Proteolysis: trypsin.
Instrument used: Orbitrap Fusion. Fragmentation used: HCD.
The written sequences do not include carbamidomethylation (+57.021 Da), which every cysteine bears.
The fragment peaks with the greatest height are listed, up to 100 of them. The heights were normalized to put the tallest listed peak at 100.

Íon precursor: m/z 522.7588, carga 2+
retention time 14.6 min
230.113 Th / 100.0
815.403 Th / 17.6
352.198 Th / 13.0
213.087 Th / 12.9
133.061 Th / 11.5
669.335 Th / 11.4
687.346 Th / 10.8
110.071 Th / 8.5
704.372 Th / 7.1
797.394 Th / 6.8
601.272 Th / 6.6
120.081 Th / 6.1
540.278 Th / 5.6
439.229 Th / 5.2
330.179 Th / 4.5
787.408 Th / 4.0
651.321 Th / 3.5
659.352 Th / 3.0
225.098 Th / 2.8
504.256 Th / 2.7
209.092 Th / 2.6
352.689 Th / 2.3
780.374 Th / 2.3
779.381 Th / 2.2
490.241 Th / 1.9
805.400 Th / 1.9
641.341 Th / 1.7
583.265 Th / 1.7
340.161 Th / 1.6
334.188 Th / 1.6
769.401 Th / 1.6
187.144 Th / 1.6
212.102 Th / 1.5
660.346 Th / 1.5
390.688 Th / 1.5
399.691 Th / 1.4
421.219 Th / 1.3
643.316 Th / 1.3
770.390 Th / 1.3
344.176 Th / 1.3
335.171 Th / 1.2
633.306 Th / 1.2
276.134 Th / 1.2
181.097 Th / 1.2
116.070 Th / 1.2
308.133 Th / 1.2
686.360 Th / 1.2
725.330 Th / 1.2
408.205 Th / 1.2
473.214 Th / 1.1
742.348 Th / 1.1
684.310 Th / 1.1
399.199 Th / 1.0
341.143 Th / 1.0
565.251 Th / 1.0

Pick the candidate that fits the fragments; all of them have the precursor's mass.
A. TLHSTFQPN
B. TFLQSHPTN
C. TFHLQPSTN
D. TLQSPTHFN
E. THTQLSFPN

Option: A; peptide: TLHSTFQPN. b and y ions that find a matching peak: 9 for A, 1 for B, 1 for C, 1 for D and 5 for E.

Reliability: very strong
Assigned peaks:
  133.061 y1
  230.113 y2
  352.198 b3
  439.229 b4
  540.278 b5
  687.346 b6
  344.176 b6 2+
  815.403 b7
  408.205 b7 2+
  212.102 y2-H2O
  213.087 y2-NH3
  340.161 y3-H2O
  341.143 y3-NH3
  334.188 b3-H2O
  421.219 b4-H2O
  669.335 b6-H2O
  335.171 b6-H2O 2+
  797.394 b7-H2O
  399.199 b7-H2O 2+
  399.691 b7-NH3 2+
  187.144 a2
  659.352 a6
  787.408 a7
  225.098 HS internal
  276.134 FQ internal
  473.214 HSTF internal
  110.071 immonium H
  120.081 immonium F